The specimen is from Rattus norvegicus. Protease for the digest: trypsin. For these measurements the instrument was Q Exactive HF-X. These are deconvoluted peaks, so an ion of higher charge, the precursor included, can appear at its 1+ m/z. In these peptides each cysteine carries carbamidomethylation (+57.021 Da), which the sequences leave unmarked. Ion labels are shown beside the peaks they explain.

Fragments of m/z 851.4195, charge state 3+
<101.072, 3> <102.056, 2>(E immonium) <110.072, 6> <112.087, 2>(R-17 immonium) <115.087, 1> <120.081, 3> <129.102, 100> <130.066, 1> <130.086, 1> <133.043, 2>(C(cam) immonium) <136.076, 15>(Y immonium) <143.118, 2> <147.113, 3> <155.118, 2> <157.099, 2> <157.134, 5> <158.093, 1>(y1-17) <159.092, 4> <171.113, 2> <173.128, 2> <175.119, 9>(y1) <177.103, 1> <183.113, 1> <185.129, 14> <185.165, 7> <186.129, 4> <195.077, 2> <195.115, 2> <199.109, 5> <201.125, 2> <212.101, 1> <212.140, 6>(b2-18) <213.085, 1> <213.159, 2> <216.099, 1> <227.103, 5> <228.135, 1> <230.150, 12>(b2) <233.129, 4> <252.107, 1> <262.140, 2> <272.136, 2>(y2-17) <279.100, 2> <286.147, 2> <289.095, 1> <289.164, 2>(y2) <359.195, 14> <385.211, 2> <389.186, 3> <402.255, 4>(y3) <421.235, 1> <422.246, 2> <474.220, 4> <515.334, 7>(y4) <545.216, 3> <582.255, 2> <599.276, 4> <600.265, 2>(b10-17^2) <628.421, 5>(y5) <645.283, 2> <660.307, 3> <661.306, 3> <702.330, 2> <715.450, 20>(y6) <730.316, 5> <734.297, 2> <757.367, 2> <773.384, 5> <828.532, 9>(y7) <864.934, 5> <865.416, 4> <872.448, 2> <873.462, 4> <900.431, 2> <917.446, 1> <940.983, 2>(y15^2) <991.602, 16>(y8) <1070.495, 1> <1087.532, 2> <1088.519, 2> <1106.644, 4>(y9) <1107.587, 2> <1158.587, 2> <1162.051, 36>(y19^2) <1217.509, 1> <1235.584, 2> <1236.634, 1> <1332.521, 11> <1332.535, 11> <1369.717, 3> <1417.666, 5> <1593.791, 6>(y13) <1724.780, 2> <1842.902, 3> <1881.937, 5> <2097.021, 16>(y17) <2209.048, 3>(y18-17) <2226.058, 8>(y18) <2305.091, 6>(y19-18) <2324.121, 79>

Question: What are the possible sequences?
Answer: TKPESERMPCTEDYLSLILNR (very high, 99%)

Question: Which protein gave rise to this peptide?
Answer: Albumin (ALB, P02769, Bos taurus), residues 462 to 482.